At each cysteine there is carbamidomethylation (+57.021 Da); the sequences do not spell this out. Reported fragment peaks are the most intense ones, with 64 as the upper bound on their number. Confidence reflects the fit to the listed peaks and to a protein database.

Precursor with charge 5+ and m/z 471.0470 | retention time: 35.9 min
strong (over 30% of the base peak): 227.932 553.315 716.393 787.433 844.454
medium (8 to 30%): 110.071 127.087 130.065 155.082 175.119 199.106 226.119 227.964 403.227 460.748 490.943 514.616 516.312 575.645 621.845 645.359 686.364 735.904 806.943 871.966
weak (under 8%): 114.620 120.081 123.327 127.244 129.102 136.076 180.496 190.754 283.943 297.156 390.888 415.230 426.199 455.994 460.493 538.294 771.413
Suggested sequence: AGPWTPEAAVEHPEAVRQLHR
Posterior probability: 90%
Competing matches: -
Calculated monoisotopic mass: 2350.1931 Da
Share of listed intensity explained: 30%
Backbone bonds with an ion: 8 of 20
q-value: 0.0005
Neutral mass: 2350.199 Da
Order taken from the database: A1-P3, W4-E7, H12-R17, Q18-H20
Assigned peaks: 110.071 imm H, 175.119 y1, 226.119 b3, 490.943 y12 3+, 514.616 y13 3+, 538.294 y14 3+, 553.315 y4, 621.845 y10 2+, 686.364 y11 2+, 735.904 y12 2+, 771.413 y13 2+, 806.943 y14 2+

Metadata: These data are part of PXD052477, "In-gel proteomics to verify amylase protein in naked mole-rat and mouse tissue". The study's record names Mus musculus and Heterocephalus glaber. Conditions of this sample: extract: in-gel tryptic digest. enzyme=trypsin. Which instrument and fragmentation? Orbitrap Exploris 480 and HCD.